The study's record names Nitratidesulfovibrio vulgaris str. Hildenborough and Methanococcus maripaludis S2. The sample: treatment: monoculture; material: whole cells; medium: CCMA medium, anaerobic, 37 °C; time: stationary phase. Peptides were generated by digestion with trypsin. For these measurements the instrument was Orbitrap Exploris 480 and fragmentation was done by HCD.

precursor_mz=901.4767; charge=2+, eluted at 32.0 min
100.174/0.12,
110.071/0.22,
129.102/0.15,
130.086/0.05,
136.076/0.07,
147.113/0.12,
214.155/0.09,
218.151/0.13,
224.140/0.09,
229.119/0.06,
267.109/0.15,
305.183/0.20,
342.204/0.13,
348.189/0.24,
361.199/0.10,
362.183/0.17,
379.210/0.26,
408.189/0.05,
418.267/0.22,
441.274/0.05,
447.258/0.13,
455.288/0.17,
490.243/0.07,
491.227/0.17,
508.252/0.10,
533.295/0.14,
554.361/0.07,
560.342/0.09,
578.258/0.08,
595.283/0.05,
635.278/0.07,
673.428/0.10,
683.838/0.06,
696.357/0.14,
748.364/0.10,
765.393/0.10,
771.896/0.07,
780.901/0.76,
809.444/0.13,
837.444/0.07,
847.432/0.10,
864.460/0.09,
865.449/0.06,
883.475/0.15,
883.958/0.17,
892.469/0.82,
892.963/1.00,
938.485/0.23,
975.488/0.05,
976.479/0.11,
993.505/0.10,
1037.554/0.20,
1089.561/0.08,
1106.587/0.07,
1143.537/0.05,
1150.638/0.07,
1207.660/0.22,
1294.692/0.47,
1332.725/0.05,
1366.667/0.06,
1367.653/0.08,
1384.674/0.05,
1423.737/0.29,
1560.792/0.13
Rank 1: QLHESGLVELYDLSAK, probability 99%
Chemical formula: C80H128N20O27; Matched intensity: 87%; Bond coverage: 15 of 15; Source protein: A-type ATP synthase subunit I (atpI, Q6LYF2); Organism: Methanococcus maripaludis; Measured neutral mass: 1800.939 Da; Stretches of unproven order: none
Peak annotations:
110.071	immonium H
129.102	y1-H2O
130.086	y1-NH3
136.076	immonium Y
147.113	y1
214.155	a2
218.151	y2
224.140	b2-H2O
229.119	internal VE
267.109	internal HE
305.183	y3
342.204	internal LVE
361.199	b3-H2O
362.183	b3-NH3
379.210	b3
418.267	y4
455.288	internal LVEL
490.243	b4-H2O
491.227	b4-NH3
508.252	b4
533.295	y5
578.258	b5-NH3
595.283	b5
635.278	b6-NH3
683.838	b12-H2O++
696.357	y6
748.364	b7-NH3
765.393	b7
771.896	y14-H2O++
780.901	y14++
809.444	y7
837.444	y15++
847.432	b8-NH3
864.460	b8
892.469	precursor-H2O++
892.963	precursor-NH3++
938.485	y8
975.488	b9-H2O
976.479	b9-NH3
993.505	b9
1037.554	y9
1089.561	b10-NH3
1106.587	b10
1150.638	y10
1207.660	y11
1294.692	y12
1366.667	b12-H2O
1367.653	b12-NH3
1384.674	b12
1423.737	y13
1560.792	y14